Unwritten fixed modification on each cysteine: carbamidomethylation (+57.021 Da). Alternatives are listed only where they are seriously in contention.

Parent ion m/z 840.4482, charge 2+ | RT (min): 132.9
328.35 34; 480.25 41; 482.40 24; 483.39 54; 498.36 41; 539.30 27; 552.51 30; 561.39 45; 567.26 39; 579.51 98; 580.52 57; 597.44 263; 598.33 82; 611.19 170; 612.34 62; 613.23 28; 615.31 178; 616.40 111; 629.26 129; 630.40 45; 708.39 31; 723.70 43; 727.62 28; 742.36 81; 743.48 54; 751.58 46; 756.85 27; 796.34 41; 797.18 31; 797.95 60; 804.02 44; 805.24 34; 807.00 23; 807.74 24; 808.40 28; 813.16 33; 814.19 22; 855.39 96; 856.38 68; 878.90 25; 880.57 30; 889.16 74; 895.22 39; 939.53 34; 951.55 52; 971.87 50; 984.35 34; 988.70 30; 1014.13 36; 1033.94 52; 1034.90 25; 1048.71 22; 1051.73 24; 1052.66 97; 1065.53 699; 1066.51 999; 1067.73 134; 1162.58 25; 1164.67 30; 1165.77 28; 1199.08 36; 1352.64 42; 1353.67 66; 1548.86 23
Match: DLVSTVPILLFYGEN
Reliability: secure
Alternatives: none in contention
PTMs: none
Theoretical neutral mass: 1678.8818 Da
Precursor mass error: +0.0 ppm
Matched intensity: 41%
Bond coverage: 6 of 14
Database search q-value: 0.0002
Measured neutral mass: 1678.882 Da
Order not fixed by the main ion series: D1-V3, S4-T5, P7-I8, F11-N15
Fragment assignments: b5-H2O = 498.36; b6-H2O = 597.44; b6-H2O+i = 598.33; y5-H2O = 611.19; y5-H2O+i = 612.34; b6 = 615.31; y5 = 629.26; y5+i = 630.40; y6 = 742.36; y7 = 855.39; y7+i = 856.38; y8-NH3 = 951.55; b10 = 1051.73; y9 = 1065.53; y10 = 1164.67; y10+i = 1165.77; y12 = 1352.64

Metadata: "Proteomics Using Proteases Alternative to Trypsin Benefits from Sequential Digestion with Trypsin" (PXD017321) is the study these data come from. Source species: Schizosaccharomyces pombe OY26. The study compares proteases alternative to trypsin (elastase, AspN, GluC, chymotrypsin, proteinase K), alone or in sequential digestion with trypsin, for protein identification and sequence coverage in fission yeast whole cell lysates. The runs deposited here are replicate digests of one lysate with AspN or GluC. Recorded for this sample: strain: oy26; material: whole cell lysate; extract: in-gel digest with AspN. Digestion protease: Asp-N. Peptides were fragmented with CID and the spectra were recorded on LTQ Orbitrap Elite. Fragment tolerance: 0.5 m/z.